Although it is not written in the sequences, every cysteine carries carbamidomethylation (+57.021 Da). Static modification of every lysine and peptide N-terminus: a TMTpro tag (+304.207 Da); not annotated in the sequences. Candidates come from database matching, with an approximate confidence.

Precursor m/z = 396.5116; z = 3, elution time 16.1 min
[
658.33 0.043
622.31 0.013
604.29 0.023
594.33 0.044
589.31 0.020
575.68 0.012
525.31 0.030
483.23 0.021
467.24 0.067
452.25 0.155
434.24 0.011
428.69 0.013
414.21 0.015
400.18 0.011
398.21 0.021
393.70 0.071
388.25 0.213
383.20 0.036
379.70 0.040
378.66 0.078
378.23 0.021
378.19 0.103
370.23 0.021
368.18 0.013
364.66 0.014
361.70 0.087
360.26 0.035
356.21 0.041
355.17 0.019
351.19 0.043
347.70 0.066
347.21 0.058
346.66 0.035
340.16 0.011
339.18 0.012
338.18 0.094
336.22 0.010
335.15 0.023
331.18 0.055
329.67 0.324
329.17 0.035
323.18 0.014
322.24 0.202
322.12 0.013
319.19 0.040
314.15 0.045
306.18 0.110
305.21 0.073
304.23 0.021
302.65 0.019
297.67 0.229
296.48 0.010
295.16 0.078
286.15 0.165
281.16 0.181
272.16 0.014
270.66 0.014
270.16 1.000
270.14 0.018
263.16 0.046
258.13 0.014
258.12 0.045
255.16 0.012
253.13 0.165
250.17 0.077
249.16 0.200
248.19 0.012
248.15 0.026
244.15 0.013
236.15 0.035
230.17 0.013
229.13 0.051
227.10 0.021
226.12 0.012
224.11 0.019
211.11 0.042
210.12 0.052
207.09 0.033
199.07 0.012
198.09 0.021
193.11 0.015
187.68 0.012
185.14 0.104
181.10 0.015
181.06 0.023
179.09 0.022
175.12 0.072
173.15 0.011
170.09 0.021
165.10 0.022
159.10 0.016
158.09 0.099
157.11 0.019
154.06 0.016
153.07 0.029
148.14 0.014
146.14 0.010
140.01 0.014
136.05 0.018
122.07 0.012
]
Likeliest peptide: M[Oxidation]HS[Phospho]AEGR
Reliability: very likely, 95%
Mods: oxidation on M1 and phosphorylation on S3
Theoretical neutral mass: 1186.5127 Da
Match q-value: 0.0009
Peaks accounted for: y1-18 at 157.11 | y1-17 at 158.09 | y1 at 175.12 | y3^2 at 181.10 | b2-18^2 at 286.15 | b2^2 at 295.16 | cleaved tag at 305.21 | b3-98^2 at 329.67 | b3^2 at 378.66 | y4-18 at 414.21 | b1 at 452.25 | b2-64 at 525.31 | b2 at 589.31 | b3-98 at 658.33

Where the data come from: Source species: Homo sapiens. Conditions of this sample: run type: fraction series; extract: Fe-NTA phosphopeptide enrichment; fraction: 23. Digestion protease: trypsin. MS instrument: Orbitrap Ascend | fragmentation: HCD.